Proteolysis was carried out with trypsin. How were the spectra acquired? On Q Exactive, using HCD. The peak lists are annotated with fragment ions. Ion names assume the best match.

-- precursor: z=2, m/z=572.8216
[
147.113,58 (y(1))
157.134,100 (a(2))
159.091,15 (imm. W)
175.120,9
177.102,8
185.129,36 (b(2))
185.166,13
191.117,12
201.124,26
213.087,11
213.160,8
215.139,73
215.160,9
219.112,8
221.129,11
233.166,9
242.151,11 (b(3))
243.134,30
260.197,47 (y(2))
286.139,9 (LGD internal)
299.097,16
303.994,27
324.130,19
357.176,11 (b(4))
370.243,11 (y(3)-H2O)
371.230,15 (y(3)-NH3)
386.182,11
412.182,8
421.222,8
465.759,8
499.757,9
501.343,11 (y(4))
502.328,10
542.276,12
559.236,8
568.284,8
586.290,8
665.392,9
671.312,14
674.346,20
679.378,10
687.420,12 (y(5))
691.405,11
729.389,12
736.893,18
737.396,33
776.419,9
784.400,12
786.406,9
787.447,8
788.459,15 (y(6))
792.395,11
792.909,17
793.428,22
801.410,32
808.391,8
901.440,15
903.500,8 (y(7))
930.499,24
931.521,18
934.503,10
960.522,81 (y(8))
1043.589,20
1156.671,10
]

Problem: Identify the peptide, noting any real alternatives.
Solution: ALGDTWLQIK
Estimated probability: 99%
Likely also present: IEDNSLLHQYLEIK (3+, m/z 572.31): 243.134 [b(2)]; 502.328 [y(4)]; 559.236 [b(5)]; 665.392 [y(5)]; 930.499 [y(7)]; 1043.589 [y(8)]; 1156.671 [y(9)]